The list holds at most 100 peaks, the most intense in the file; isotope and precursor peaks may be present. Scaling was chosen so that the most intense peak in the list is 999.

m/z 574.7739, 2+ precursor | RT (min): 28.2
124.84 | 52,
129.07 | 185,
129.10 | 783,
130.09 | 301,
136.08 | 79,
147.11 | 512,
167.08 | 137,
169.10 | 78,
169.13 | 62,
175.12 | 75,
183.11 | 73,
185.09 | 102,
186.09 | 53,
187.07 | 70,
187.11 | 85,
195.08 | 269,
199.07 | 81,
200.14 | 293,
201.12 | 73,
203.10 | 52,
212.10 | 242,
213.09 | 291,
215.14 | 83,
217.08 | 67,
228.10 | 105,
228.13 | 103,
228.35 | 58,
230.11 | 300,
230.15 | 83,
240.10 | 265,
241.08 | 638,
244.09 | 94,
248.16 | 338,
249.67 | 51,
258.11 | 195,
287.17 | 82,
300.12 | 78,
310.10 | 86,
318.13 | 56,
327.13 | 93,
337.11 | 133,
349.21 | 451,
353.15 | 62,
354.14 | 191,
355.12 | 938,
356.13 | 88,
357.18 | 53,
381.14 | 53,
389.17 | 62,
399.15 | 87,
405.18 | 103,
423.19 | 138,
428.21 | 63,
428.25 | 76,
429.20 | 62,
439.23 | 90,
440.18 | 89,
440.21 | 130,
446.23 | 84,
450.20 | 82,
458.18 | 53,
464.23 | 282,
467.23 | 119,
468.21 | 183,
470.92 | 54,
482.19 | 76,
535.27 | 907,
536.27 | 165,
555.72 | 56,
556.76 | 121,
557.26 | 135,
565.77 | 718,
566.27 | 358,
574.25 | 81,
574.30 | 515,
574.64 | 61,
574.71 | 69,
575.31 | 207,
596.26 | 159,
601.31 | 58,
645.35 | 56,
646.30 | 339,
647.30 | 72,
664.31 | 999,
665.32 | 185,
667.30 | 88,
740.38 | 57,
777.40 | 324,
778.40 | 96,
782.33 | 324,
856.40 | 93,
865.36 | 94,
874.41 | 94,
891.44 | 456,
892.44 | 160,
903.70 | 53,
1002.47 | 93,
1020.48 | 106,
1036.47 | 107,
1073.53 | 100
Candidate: QENLEADTTK
Confidence in the match: very high
Other contenders: none in contention
PTMs: none
Molecular formula: C46H77N13O21
Theoretical neutral mass: 1147.5357 Da
Explained intensity: 70%
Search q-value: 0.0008
Stretches of unproven order: none
Labelled peaks: 147.11 [y1], 248.16 [y2], 349.21 [y3], 464.23 [y4], 535.27 [y5], 664.31 [y6], 777.40 [y7], 891.44 [y8], 446.23 [y8++], 1020.48 [y9], 258.11 [b2], 129.10 [y1-H2O], 130.09 [y1-NH3], 230.15 [y2-H2O], 646.30 [y6-H2O], 874.41 [y8-NH3], 1002.47 [y9-H2O], 240.10 [b2-H2O], 241.08 [b2-NH3], 354.14 [b3-H2O], 355.12 [b3-NH3], 467.23 [b4-H2O], 468.21 [b4-NH3], 596.26 [b5-H2O], 667.30 [b6-H2O], 782.33 [b7-H2O], 230.11 [a2], 565.77 [prec-H2O++], 185.09 [internal-TT-H2O], 187.07 [internal-AD], 199.07 [internal-DT-H2O], 200.14 [internal-NL-CO], 203.10 [internal-TT], 217.08 [internal-DT], 228.13 [internal-NL], 244.09 [internal-EN], 300.12 [internal-DTT-H2O], 318.13 [internal-DTT], 357.18 [internal-ENL], 389.17 [internal-ADTT], 428.21 [internal-NLEA], 429.20 [internal-LEAD], 356.13 [b3-NH3 isotope], 536.27 [y5 isotope], 566.27 [prec-H2O++ isotope], 647.30 [y6-H2O isotope], 665.32 [y6 isotope], 778.40 [y7 isotope], 892.44 [y8 isotope]

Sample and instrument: Taxon: Marchantia polymorpha. Digestion protease: trypsin. Acquired on Orbitrap Exploris 480 with HCD.